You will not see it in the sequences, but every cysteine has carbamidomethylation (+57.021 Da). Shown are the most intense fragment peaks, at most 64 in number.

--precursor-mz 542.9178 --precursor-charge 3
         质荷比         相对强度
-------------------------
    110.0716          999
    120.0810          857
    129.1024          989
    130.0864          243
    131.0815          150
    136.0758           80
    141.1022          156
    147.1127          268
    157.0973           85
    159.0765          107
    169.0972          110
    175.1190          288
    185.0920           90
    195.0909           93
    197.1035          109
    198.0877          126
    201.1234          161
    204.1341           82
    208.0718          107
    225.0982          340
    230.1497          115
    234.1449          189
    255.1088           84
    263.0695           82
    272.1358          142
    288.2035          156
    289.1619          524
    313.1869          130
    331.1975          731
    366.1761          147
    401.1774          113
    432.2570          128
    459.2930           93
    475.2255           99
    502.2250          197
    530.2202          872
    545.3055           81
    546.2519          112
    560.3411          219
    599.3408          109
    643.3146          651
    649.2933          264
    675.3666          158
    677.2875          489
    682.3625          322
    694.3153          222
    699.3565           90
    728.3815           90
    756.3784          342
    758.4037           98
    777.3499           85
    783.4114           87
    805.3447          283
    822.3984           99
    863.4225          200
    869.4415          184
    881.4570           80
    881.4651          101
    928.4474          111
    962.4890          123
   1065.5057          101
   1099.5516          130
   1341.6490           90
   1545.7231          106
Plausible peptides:
  DREEFQM[Oxidation]DTKPSK (very high)
Precursor mass error: -2.4 ppm | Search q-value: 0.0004 | From protein: SFRICE_011454 (LOC118273245, A0A2H1V2Z3) | Position in protein: 7-19 | Taxon: Spodoptera frugiperda
Annotation:
  120.0810 immonium F
  129.1024 y1-H2O
  130.0864 y1-NH3
  147.1127 y1
  157.0973 y3-H2O²⁺
  230.1497 y4²⁺
  234.1449 y2
  255.1088 b2-NH3
  272.1358 b2
  313.1869 y3-H2O
  331.1975 y3
  401.1774 b3
  459.2930 y4
  502.2250 a4
  530.2202 b4
  560.3411 y5
  649.2933 a5
  675.3666 y6
  677.2875 b5
  758.4037 y7-CH4SO
  777.3499 a6
  805.3447 b6
  822.3984 y7

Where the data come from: Organisms in this study: Spodoptera frugiperda and Trichoplusia ni. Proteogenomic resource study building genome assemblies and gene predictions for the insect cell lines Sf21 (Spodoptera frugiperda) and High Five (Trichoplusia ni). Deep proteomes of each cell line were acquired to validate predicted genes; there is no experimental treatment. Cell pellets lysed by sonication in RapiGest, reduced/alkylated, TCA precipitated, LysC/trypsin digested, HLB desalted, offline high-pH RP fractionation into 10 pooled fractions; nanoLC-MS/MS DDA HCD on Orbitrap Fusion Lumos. Conditions of this sample: strain: Sf21; material: cells; extract: tryptic peptides, high pH reversed-phase prefractionated; method: MaxQuant Andromeda peak list, HCD FTMS. Protease: trypsin. Charge deconvolution was applied to those fragments whose charge was readable.